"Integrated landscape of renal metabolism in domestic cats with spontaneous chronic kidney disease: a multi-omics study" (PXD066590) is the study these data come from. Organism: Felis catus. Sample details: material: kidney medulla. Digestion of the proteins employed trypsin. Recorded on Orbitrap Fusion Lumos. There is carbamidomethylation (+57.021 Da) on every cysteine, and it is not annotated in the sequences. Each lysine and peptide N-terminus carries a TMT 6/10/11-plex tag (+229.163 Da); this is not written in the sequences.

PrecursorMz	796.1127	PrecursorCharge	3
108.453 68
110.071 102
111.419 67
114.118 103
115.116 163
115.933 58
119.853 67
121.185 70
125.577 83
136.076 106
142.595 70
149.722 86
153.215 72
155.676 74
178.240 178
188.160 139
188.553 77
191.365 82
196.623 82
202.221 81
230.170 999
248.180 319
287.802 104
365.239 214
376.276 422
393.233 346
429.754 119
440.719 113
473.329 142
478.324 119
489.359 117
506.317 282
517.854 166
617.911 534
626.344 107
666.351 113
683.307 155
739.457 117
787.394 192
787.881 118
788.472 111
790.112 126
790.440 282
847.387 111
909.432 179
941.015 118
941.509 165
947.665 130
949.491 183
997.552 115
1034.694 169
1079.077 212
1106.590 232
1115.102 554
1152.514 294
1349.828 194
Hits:
- YICENQDSISTKLK | 0.99
Molecular formula: C96[13C]12H179N22[15N]3O32S; Theoretical neutral mass: 2385.3182 Da; Mass error: -0.8 ppm; Intensity explained: 56%; Backbone bonds with an ion: 10 of 13; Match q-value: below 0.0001; Protein match: Albumin (ALB, P49064); Residues: 287-300; Species: Felis catus
Fragment matches: 136.076 [immonium Y]; 230.170 [cleaved tag]; 365.239 [a1]; 376.276 [y1]; 393.233 [b1]; 478.324 [a2]; 489.359 [y2]; 506.317 [b2]; 517.854 [y5++]; 617.911 [y7++]; 666.351 [b3]; 739.457 [y9++]; 790.112 [precursor-H2O+++]; 790.440 [precursor-NH3+++]; 909.432 [b5]; 941.015 [y12++]; 941.509 [y12++ isotope]; 947.665 [y4]; 949.491 [b12++]; 997.552 [y13++]; 1034.694 [y5]; 1152.514 [b7]; 1349.828 [y8]